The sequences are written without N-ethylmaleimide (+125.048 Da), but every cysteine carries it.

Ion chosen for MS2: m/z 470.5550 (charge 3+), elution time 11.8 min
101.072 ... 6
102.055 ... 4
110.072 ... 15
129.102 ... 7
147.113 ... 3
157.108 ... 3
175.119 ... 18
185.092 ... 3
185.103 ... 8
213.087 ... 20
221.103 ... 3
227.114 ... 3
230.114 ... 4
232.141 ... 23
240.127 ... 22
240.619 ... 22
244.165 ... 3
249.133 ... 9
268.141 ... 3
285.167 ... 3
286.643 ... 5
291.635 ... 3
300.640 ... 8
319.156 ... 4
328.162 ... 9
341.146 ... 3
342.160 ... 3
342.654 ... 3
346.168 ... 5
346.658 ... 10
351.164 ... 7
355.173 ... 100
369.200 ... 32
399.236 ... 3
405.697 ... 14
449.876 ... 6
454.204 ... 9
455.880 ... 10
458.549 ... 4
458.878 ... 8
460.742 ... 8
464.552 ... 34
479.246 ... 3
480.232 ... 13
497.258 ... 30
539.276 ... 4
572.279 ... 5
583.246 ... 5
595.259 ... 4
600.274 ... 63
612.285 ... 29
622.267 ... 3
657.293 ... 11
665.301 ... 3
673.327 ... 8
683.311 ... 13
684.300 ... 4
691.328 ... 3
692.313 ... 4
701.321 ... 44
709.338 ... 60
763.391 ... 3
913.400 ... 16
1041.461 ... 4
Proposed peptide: QRADETPDQHGR
Conf.: 0.99
Modified residues: none
Precursor mass error: -0.8 ppm
Share of listed intensity explained: 85%
Backbone bonds with an ion: 8 of 11
Measured neutral mass: 1408.643 Da
Fragment assignments: {"y1": 175.119, "y2": 232.141, "y3": 369.200, "y3^2": 185.103, "y4": 497.258, "y4^2": 249.133, "y5": 612.285, "y6": 709.338, "y6^2": 355.173, "y7^2": 405.697, "b2": 285.167, "b5": 600.274, "b5^2": 300.640, "b6": 701.321, "b6^2": 351.164, "b8": 913.400, "b9": 1041.461, "y1-H2O": 157.108, "y4-H2O": 479.246, "y4-NH3": 480.232, "y4-NH3^2": 240.619, "y5-NH3": 595.259, "y6-H2O": 691.328, "y6-NH3": 692.313, "y6-H2O^2": 346.168, "y6-NH3^2": 346.658, "b2-NH3": 268.141, "b4-NH3": 454.204, "b4-H2O^2": 227.114, "b5-NH3": 583.246, "b5-H2O^2": 291.635, "b6-H2O": 683.311, "b6-NH3": 684.300, "b6-H2O^2": 342.160, "b6-NH3^2": 342.654, "a1": 101.072, "a5": 572.279, "a6": 673.327, "precursor-H2O^3": 464.552, "internal-PD-CO": 185.092, "internal-PD": 213.087, "internal-PDQ": 341.146, "imm E": 102.055, "imm H": 110.072}

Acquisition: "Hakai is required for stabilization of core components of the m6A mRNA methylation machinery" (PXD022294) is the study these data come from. The analysed material came from Drosophila melanogaster. Sample details: strain: S2R+; material: cells; genotype: control knockdown (lacZ dsRNA). enzyme=trypsin. Data were collected with HCD fragmentation on Q Exactive Plus.